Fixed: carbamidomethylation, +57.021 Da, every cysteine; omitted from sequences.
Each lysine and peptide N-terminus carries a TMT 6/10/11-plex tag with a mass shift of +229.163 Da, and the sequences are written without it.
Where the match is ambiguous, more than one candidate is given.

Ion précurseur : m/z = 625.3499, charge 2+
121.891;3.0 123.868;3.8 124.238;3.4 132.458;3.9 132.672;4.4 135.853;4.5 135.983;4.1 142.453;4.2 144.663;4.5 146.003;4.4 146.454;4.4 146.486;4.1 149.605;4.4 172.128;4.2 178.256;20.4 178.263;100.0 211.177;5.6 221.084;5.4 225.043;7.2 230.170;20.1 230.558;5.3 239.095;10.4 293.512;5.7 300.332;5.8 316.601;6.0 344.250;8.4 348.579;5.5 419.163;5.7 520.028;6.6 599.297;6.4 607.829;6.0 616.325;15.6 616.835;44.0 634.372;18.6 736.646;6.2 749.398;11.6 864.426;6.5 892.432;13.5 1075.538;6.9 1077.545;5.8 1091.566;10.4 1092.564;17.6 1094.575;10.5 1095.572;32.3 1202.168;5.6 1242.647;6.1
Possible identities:
- RDDSGNK	0.90
Elemental formula: C45[13C]8H90N14[15N]2O18 | Calculated monoisotopic mass: 1248.6828 Da | Share of listed intensity explained: 25% | Protein: ADP-ribose pyrophosphatase, mitochondrial (Nudt9, G3IGY6) | Protein positions: 180-186
Peak labels: 634.37 is y4, 749.40 is y5 +D, 864.43 is y6 +D, 616.33 is b3 +RDD, 599.30 is b3-NH3, 616.84 is p-NH3²⁺, 230.17 is whole tag

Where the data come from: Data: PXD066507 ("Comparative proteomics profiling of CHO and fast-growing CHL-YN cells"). Sample organism: Cricetulus griseus. Sample conditions: tmt channels: CHO-K1-IgG cells, CHL-YN-IgG cells, lung tissue (triplicates); fraction: 24. The protease used was trypsin. Peptides were fragmented with HCD and the spectra were recorded on Orbitrap Fusion Lumos.